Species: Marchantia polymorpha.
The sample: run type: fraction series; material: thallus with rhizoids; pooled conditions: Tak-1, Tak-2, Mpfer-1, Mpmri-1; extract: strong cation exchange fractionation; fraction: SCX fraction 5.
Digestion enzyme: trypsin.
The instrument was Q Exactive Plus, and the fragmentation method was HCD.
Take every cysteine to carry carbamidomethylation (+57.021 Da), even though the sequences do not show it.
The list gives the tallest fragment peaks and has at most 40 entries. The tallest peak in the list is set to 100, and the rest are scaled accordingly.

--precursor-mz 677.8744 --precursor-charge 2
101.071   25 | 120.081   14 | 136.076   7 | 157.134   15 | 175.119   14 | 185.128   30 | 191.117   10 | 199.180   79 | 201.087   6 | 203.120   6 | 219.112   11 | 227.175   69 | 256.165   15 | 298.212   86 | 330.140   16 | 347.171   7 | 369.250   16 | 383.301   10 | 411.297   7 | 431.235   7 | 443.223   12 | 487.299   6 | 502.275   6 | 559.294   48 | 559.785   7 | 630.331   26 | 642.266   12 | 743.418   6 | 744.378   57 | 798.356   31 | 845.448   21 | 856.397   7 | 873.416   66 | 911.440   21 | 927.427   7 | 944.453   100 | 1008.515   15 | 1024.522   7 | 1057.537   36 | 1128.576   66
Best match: LIALAENAGANAAR
Match confidence: 99%
Competing matches: none
Modifications: none | Backbone bonds with an ion: 10 of 13
Interpreted peaks: 944.453 = y10+, 298.212 = b3+, 199.180 = a2+, 227.175 = b2+, 1128.576 = y12+, 873.416 = y9+, 744.378 = y8+, 559.294 = y6+, 1057.537 = y11+, 185.128 = int. IA, 630.331 = y7+, 369.250 = int. IALA, 157.134 = int. IA-CO, 256.165 = int. ALA, 175.119 = y1+, 383.301 = a4+, 411.297 = b4+, 927.427 = y10-NH3+, 856.397 = y9-NH3+, 431.235 = y4+, 201.087 = int. AE, 502.275 = y5+